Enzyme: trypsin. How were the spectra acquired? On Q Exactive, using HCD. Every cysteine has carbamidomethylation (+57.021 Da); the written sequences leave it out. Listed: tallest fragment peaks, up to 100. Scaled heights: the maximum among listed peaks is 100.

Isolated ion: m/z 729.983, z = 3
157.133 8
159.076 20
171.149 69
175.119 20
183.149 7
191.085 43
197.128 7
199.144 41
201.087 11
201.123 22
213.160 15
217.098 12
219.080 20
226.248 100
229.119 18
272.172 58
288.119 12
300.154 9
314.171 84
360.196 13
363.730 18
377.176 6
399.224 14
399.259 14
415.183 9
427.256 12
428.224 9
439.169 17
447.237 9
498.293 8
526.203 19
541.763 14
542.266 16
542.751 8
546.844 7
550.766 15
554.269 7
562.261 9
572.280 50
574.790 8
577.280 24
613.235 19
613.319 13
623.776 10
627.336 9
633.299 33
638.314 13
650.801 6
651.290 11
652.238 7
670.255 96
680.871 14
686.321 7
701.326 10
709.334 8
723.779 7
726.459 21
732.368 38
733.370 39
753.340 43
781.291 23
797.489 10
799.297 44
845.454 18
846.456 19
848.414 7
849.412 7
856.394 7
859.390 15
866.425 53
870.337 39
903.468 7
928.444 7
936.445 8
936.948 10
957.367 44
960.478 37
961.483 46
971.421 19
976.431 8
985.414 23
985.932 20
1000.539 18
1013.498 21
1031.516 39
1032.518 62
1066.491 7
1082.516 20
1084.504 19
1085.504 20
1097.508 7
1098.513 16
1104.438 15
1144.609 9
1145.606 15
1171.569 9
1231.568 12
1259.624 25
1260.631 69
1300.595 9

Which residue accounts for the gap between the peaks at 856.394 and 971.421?
Gap of 115.027 observed, consistent with residue mass 115.027 for aspartate (D).

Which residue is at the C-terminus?
That is arginine (R).

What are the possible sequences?
SMPPSNLEDLFSAEGSSS[Phospho]PR (confidence 95%)

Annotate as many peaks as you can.
- 175.12: y(1)
- 191.09: a(2)
- 219.08: b(2)
- 272.17: y(2)
- 288.12: internal SAE
- 428.22: y(4)-H3PO4
- 439.17: y(3)
- 526.20: y(4)
- 572.28: y(6)-H3PO4
- 613.24: y(5)
- 638.31: internal PPSNLE
- 652.24: y(6)-H2O
- 670.26: y(6)
- 701.33: y(7)-H3PO4
- 709.33: b(7)-H2O
- 781.29: y(7)-H2O
- 799.30: y(7)
- 856.39: b(8)
- 859.39: y(9)-H3PO4
- 870.34: y(8)
- 936.45: y(18)-H3PO4++
- 936.95: y(18)-H3PO4++ isotope
- 957.37: y(9)
- 971.42: b(9)
- 976.43: y(18)-H2O++
- 1066.49: b(10)-H2O
- 1084.50: b(10)
- 1085.50: b(10) isotope
- 1104.44: y(10)
- 1231.57: b(11)
- 1300.60: b(12)-H2O

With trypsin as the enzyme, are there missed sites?
None.

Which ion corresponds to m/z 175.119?
The peak at m/z 175.119 is the ion y(1), which here means the last residue (R), charge 1+.